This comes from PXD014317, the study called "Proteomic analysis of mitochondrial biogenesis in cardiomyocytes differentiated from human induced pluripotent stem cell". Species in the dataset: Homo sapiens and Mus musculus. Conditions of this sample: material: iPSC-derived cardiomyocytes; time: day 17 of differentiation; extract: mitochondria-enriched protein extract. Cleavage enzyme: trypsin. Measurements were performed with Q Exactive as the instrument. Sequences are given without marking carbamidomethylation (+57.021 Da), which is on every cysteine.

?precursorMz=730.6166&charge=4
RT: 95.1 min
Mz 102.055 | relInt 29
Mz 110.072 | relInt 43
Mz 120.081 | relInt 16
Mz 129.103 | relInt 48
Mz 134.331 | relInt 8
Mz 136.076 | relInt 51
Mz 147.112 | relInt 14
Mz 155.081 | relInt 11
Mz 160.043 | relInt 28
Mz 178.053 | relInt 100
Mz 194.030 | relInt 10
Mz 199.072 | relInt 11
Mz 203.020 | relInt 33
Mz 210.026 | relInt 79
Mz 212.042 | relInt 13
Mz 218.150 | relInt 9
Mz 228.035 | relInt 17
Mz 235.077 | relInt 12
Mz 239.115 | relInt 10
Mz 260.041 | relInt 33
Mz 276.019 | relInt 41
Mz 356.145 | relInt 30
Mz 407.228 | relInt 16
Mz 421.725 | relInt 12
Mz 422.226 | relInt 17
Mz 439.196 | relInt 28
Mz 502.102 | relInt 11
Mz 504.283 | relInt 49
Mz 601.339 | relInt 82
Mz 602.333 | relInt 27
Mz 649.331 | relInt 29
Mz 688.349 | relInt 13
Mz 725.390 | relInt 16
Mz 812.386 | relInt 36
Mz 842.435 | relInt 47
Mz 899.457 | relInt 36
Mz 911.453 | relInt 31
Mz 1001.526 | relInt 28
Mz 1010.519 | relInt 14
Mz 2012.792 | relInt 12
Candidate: HTEAPLYVVDKPVPEESEGPGSPPPYK
Probability correct: 99%
Molecular formula: C133H199N31O43 | Precursor mass error: +1.2 ppm | Precursor neutral mass: 2918.437 Da | Residues whose order the peaks leave open: H1-T2, E3-A4, P5-L6, D10-V13, P14-E18, P20-S22, P25-Y26
Annotation: y5 = 601.339; imm Y = 136.076; y4 = 504.283; y1-H2O = 129.103; y8 = 842.435; imm H = 110.072; b7 = 812.386; y9 = 899.457; b8 = 911.453; PEE internal = 356.145; b6 = 649.331; imm E = 102.055; b4 = 439.196; y3 = 407.228; b13²⁺ = 725.390; b9 = 1010.519; y1 = 147.112; y8²⁺ = 421.725; GP internal = 155.081; b2 = 239.115